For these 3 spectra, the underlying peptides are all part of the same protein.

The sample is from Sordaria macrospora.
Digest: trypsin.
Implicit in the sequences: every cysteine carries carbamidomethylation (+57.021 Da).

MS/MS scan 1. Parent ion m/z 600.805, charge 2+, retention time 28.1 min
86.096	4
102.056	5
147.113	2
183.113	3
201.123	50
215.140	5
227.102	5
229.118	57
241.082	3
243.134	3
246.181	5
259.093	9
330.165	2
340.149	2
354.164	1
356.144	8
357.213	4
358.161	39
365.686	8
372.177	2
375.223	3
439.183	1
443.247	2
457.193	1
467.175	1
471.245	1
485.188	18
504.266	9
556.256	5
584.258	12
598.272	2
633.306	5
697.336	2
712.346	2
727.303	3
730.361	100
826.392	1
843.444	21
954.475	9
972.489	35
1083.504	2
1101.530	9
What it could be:
  VEELPEEEVK 0.99
Explained peaks:
y6 730.36
b2 229.12
a2 201.12
b3 358.16
y8 972.49
y7 843.44
internal PEEE 485.19
internal PEEEV 584.26
internal EE 259.09
y9 1101.53
y8-H2O 954.48
y4 504.27
internal PEE 356.14
y6(2+) 365.69
y2 246.18
internal PE 227.10
internal EL-CO 215.14
y5 633.31
E immonium 102.06
y3-H2O 357.21
L/I immonium 86.10
internal EE-H2O 241.08
y3 375.22
internal EL 243.13
y1 147.11
a4 443.25
a3 330.17
internal EEL 372.18
y6-H2O 712.35
b6 697.34
b3-H2O 340.15
b4 471.25
internal EEL-H2O 354.16

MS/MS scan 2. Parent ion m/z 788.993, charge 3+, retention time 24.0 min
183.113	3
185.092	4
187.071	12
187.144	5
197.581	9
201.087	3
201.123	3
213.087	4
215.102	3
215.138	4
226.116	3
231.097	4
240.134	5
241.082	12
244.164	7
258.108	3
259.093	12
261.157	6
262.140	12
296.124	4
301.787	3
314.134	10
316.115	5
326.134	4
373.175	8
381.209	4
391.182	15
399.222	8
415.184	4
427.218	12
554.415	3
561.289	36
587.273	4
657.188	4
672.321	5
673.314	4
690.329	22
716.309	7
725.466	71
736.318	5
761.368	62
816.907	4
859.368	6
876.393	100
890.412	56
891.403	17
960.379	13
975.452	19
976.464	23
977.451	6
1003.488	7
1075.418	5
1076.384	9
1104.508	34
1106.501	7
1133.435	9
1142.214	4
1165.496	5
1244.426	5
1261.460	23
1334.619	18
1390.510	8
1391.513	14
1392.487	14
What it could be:
  AKEEEEEDDGEEVDAEGIEDK 0.99
Explained peaks:
y8 876.39
y7 761.37
y5 561.29
y10 1104.51
b11 1261.46
y6 690.33
y9 975.45
y3 391.18
b8 960.38
internal EE-H2O 241.08
internal GE 187.07
internal EE 259.09
y2 262.14
y3-H2O 373.18
b12 1390.51
b6 716.31
y8-NH3 859.37
b11-NH3 1244.43
y6-H2O 672.32
b9 1075.42
internal GEE 316.12
b5 587.27
y6-NH3 673.31
internal GEEV 415.18
internal EE-CO 231.10
internal AE 201.09
internal AEG 258.11
internal VD 215.10
b2-NH3 183.11

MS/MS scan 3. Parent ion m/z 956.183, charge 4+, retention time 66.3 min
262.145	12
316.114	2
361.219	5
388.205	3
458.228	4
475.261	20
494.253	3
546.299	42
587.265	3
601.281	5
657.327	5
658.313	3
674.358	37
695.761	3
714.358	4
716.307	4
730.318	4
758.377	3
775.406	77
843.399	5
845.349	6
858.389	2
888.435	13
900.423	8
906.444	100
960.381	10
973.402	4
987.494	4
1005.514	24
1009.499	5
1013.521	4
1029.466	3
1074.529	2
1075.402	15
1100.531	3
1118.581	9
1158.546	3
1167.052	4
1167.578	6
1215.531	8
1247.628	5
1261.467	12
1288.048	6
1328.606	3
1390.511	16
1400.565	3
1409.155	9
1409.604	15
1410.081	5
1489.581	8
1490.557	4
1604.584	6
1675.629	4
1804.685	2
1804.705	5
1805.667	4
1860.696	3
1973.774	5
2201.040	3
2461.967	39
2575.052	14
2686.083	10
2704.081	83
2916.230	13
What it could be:
  AKEEEEEDDGEEVDAEGIEDKDIELVMTQANVSR 0.99
Explained peaks:
y8 906.44
b24 2704.08
y7 775.41
y5 546.30
b22 2461.97
y6 674.36
y9 1005.51
y4 475.26
b12 1390.51
b9 1075.40
b23 2575.05
y8-H2O 888.44
b26 2916.23
b11 1261.47
b8 960.38
b24-H2O 2686.08
y10 1118.58
b13 1489.58
b23(2+) 1288.05
b7 845.35
b14 1604.58
y11 1247.63
y3 361.22
y6-NH3 657.33
y18(2+) 1009.50
b6 716.31
b4 458.23
y21(2+) 1167.05
y9-H2O 987.49
b15 1675.63
y9-H2O(2+) 494.25
y7-NH3 758.38
y20-H2O(2+) 1100.53
b12(2+) 695.76
y20-NH3 2201.04
b25-NH3(2+) 1400.57
b5 587.27
y21-NH3(2+) 1158.55
y7(2+) 388.21
b16 1804.69
internal GEE 316.11

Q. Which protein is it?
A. Nascent polypeptide-associated complex subunit alpha (SMACR_01320, A0A8S8ZSP6).

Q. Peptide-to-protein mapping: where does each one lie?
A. VEELPEEEVK (6-15), AKEEEEEDDGEEVDAEGIEDK (144-164), AKEEEEEDDGEEVDAEGIEDKDIELVMTQANVSR (144-177).

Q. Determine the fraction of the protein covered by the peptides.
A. 44 of 200 residues (22%).